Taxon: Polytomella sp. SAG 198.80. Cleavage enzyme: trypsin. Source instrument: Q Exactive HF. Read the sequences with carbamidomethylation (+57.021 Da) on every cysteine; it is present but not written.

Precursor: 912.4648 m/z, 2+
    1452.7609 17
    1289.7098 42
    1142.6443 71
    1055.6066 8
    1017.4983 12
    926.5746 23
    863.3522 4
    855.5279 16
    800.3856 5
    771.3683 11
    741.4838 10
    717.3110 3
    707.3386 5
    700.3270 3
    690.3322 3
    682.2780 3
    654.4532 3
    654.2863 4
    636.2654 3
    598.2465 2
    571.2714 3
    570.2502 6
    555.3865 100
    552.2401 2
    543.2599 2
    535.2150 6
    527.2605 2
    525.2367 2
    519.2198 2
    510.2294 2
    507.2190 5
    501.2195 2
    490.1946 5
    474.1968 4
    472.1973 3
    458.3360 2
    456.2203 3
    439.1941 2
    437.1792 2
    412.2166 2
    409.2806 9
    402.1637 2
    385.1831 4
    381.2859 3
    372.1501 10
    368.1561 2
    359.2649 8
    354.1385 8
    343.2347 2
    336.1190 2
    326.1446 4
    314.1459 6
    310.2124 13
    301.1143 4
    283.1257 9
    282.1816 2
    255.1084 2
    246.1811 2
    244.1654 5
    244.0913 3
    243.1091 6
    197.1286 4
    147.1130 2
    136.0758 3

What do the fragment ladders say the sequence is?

Precursor m/z = 912.4648, charge = 2+, neutral mass = 1822.915 Da.

For the y series, read from the C-terminus and start from water plus a proton (19.018):
y1 147.1130: +128.0952 = K
y2 246.1811: +99.0681 = V
y3 359.2649: +113.0838 = L/I
y4 458.3360: +99.0711 = V
y5 555.3865: +97.0505 = P
y6 654.4532: +99.0667 = V
y7 741.4838: +87.0306 = S
y8 855.5279: +114.0441 = N
y9 926.5746: +71.0467 = A
y10 1055.6066: +129.0320 = E
y11 1142.6443: +87.0377 = S
y12 1289.7098: +147.0655 = F
y13 1452.7609: +163.0511 = Y
Difference between MH+ and the last y ion: 371.16 = an unresolved gap

b ions, from the N-terminus, starting at a proton (1.007):
b ion 372.1501: +371.1428 = an unresolved gap
b ion 535.2150: +163.0649 = Y
b ion 682.2780: +147.0630 = F

Combined: {371.1428}YFSEANSVPVLVK. These steps give only the mass of each gap. Mass does not tell L from I, so L stands for either.

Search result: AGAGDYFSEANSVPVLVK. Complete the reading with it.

AGAGD weighs 371.144, for the gap of 371.1428.
Whole peptide: calculated 1822.910 Da, measured 1822.915.

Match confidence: 99%
Peak annotations: 136.0758 -> imm. Y; 147.1130 -> y1+; 197.1286 -> internal-VP; 244.0913 -> internal-AGD; 246.1811 -> y2+; 301.1143 -> internal-GAGD; 310.2124 -> internal-PVL; 336.1190 -> internal-GDY; 354.1385 -> b5-H2O+; 359.2649 -> y3+; 372.1501 -> b5+; 402.1637 -> internal-SEAN; 409.2806 -> internal-VPVL; 458.3360 -> y4+; 507.2190 -> a6+; 535.2150 -> b6+; 555.3865 -> y5+; 654.2863 -> a7+; 654.4532 -> y6+; 682.2780 -> b7+; 741.4838 -> y7+; 855.5279 -> y8+; 926.5746 -> y9+; 1055.6066 -> y10+; 1142.6443 -> y11+; 1289.7098 -> y12+; 1452.7609 -> y13+